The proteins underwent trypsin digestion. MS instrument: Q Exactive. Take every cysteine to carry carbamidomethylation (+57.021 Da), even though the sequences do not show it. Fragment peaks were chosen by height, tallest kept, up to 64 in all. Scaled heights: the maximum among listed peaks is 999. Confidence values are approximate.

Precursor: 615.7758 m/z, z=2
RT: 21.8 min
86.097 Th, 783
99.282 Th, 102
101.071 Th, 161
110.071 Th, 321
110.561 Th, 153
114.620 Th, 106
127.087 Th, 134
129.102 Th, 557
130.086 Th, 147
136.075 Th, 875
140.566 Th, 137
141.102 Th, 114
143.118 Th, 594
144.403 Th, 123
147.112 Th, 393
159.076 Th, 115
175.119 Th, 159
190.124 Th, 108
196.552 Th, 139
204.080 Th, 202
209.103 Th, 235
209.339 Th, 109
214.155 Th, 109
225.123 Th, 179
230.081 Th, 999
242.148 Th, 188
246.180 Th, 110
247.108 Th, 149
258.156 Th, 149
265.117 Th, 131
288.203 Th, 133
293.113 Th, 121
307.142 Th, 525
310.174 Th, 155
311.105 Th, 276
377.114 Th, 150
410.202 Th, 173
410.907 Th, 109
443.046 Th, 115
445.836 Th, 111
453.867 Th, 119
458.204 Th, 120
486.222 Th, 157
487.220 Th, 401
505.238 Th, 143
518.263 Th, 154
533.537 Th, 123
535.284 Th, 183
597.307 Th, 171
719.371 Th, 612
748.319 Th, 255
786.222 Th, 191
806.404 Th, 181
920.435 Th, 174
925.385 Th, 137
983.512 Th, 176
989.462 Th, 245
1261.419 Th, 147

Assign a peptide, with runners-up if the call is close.
#1 YM(+15.99)NSPPSQYK	0.98

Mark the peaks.
101.071: imm. Q | 129.102: y1-H2O | 130.086: y1-NH3 | 136.075: imm. Y | 147.112: y1 | 247.108: b2-CH4SO | 310.174: y2 | 311.105: b2 | 410.202: internal PPSQ | 719.371: y6 | 806.404: y7

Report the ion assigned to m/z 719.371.
The ion observed at m/z 719.371 is y6. It represents the last 6 residues (PPSQYK), charge 1+.

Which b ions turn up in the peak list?
b2.

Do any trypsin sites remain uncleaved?
None were missed.